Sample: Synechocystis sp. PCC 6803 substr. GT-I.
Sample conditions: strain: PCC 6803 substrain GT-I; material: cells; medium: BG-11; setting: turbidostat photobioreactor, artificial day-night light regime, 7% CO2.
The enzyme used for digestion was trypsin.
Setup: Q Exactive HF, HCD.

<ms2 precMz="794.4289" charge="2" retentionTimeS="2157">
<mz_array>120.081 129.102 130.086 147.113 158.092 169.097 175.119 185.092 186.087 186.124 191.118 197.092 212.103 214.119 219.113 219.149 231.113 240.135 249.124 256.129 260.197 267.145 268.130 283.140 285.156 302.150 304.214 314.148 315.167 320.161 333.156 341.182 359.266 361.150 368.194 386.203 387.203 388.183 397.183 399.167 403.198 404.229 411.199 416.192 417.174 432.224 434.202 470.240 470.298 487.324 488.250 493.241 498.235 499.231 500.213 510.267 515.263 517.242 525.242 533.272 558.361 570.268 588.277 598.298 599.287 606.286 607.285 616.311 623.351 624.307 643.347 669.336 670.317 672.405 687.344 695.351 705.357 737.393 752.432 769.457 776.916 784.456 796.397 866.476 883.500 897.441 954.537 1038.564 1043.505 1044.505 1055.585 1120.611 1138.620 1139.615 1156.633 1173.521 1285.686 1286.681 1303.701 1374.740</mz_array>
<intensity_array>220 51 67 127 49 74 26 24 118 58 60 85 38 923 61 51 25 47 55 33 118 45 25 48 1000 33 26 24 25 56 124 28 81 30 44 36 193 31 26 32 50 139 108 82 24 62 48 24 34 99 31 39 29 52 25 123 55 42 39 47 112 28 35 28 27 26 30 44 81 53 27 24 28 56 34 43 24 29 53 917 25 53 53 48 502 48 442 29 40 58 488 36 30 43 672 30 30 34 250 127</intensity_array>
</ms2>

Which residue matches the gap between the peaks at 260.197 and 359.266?
With a residue mass of 99.068, valine (V) matches the gap of 99.069.

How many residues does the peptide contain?
15 residues.

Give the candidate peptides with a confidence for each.
- VNAFTTANPNAQVIK: 0.99

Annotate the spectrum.
mz,ion
120.081,imm. F
129.102,y1-H2O
130.086,y1-NH3
147.113,y1
158.092,internal NA-CO
186.087,internal NA
186.124,a2
191.118,internal AF-CO
197.092,b2-NH3
212.103,internal NP
214.119,b2
219.113,internal AF
231.113,internal FT-H2O
249.124,internal FT
260.197,y2
267.145,b3-H2O
268.130,b3-NH3
283.140,internal ANP
285.156,b3
302.150,internal AFT-H2O
314.148,internal NAQ
320.161,internal AFT
333.156,internal NAF
359.266,y3
388.183,internal TTAN
397.183,internal ANPN
404.229,a4
411.199,internal PNAQ
432.224,b4
434.202,internal NAFT
470.298,y4-NH3
487.324,y4
510.267,internal PNAQV
515.263,b5-H2O
533.272,b5
558.361,y5
616.311,b6-H2O
623.351,internal PNAQVI
643.347,y12-H2O^2
672.405,y6
687.344,b7-H2O
705.357,b7
752.432,y7-NH3
769.457,y7
866.476,y8-NH3
883.500,y8
954.537,y9
1038.564,y10-NH3
1055.585,y10
1138.620,y11-H2O
1139.615,y11-NH3
1156.633,y11
1285.686,y12-H2O
1286.681,y12-NH3
1303.701,y12
1374.740,y13